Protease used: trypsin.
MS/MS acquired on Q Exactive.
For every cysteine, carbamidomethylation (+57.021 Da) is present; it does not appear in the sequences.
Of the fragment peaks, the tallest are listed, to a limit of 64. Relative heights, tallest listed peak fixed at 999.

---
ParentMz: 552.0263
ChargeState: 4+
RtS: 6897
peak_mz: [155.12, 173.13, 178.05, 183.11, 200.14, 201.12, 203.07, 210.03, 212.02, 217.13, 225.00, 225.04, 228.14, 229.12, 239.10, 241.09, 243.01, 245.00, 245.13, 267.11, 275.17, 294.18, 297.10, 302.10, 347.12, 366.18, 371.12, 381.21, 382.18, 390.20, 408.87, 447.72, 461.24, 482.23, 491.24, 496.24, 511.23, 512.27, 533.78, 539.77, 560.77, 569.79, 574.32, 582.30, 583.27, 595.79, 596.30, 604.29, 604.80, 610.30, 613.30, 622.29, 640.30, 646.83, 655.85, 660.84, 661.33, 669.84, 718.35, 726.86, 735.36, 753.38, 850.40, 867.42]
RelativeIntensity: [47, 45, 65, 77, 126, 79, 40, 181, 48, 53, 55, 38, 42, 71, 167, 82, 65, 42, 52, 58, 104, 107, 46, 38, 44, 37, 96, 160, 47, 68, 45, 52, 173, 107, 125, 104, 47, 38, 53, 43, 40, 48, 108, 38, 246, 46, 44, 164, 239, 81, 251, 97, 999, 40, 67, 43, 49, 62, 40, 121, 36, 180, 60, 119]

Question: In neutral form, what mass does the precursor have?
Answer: Multiplying (m/z − 1.00728) by 4 gives a neutral mass of 2204.076 Da.

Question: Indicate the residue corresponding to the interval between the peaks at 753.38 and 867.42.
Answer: Gap 114.04: asparagine (N), residue mass 114.04.

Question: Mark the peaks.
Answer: int. SI-CO (173.13), int. SI-H2O (183.11), int. IN-CO (200.14), int. SI (201.12), int. DS (203.07), a2 (217.13), int. IN (228.14), int. EV (229.12), b2 (245.13), int. HE (267.11), y2 (294.18), int. EGD (302.10), int. GSDS (347.12), int. HEV (366.18), y3 (381.21), y4 (496.24), b4 (511.23), b9++ (512.27), b10-H2O++ (560.77), b10++ (569.79), y5 (583.27), b11-H2O++ (604.29), b11-H2O++ iso1 (604.80), b5 (610.30), b11++ (613.30), y6-H2O (622.29), y6 (640.30), b12-H2O++ (660.84), b12-NH3++ (661.33), b12++ (669.84), b13-NH3++ (718.35), b13++ (726.86), y7-H2O (735.36), y7 (753.38), y8-NH3 (850.40), y8 (867.42)

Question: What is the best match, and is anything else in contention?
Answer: FPHEVKVEGDSINIGSDSFK
How sure: confident

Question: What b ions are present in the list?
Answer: b2, b4, b5, b9, b10, b11, b12 and b13.

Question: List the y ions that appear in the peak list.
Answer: y2, y3, y4, y5, y6, y7 and y8.

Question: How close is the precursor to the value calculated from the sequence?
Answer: The error is +0.5 ppm, given a calculated m/z of 552.0260.

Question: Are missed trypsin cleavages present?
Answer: 1, C-terminal to K6.